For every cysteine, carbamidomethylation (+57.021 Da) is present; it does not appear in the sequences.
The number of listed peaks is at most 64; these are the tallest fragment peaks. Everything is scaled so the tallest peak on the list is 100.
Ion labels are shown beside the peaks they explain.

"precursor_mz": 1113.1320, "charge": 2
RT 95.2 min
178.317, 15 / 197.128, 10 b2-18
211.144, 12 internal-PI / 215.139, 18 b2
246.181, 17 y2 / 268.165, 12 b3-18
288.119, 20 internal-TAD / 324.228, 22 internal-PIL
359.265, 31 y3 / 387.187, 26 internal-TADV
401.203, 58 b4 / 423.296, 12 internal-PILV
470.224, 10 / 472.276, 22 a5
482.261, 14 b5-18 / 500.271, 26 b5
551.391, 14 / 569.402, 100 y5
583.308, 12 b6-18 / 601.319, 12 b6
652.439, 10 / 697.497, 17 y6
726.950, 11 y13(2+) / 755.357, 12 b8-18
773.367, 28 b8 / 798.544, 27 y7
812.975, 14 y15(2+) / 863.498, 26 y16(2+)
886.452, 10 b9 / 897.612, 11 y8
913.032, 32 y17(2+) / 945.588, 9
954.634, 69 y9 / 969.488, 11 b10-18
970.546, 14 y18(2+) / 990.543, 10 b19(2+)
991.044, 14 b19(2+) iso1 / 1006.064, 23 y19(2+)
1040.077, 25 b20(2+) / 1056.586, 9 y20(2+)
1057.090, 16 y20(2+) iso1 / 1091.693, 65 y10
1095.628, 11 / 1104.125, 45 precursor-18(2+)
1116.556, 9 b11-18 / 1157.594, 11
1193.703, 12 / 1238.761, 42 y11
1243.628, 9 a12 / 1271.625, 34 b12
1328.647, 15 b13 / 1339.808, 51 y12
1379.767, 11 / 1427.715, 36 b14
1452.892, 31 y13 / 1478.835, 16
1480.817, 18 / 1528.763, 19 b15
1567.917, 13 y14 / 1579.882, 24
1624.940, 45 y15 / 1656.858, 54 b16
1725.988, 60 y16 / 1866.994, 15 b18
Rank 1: LTADVTGDLTFHGVTKPILVK
Probability correct: 99%
Elemental formula: C102H169N25O30 | Monoisotopic mass: 2224.2467 Da | Bonds covered: 19 of 20 | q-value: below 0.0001 | Observed mass: 2224.249 Da

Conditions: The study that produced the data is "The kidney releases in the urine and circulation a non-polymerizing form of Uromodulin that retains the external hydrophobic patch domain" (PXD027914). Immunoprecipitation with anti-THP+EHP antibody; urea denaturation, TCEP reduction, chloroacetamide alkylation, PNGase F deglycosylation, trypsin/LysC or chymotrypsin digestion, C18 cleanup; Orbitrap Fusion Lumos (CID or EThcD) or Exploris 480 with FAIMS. The sample: organism: Homo sapiens; method: Orbitrap Fusion Lumos, trypsin digest, EThcD. Peptides were generated by digestion with trypsin. The data were collected using HCD fragmentation.